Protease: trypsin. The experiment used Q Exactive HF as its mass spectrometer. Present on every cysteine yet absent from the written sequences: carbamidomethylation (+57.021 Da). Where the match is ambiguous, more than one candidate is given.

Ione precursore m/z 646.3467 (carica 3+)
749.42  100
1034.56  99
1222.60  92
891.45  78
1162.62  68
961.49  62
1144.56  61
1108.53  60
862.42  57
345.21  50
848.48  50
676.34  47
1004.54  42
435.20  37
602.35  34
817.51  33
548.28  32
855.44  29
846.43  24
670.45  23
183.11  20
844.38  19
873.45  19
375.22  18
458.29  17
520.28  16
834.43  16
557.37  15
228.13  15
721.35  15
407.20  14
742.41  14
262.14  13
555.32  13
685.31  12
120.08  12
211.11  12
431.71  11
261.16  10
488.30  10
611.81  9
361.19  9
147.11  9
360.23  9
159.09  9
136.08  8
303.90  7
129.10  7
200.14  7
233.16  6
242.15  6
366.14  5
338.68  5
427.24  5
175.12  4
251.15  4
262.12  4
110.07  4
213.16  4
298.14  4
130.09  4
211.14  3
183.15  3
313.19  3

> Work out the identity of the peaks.
147.11: y_1; 262.14: y_2; 375.22: y_3; 488.30: y_4; 602.35: y_5; 749.42: y_6; 848.48: y_7; 1034.56: y_8; 1162.62: y_9; 742.41: y_12^2; 855.44: y_14^2; 228.13: b_2; 129.10: y_1-18; 130.09: y_1-17; 846.43: y_14-18^2; 211.11: b_2-17; 200.14: a_2; 361.19: int VFN; 435.20: int PEAH; 548.28: int PEAHI; 676.34: int PEAHIQ; 110.07: immonium H; 120.08: immonium F; 159.09: immonium W

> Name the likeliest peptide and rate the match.
LNPEAHIQWVFNILDK 99%

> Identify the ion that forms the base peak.
The peak at m/z 749.42 comes from y_6, that is, the last 6 residues (FNILDK), charge 1+.

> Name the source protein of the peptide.
m7GpppX diphosphatase (PPAR00522_LOCUS9338, A0A7S0YF63, Polytomella parva), residues 137 to 152.

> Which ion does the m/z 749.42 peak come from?
Ion y_6 is the peak at m/z 749.42: the last 6 residues (FNILDK), charge 1+.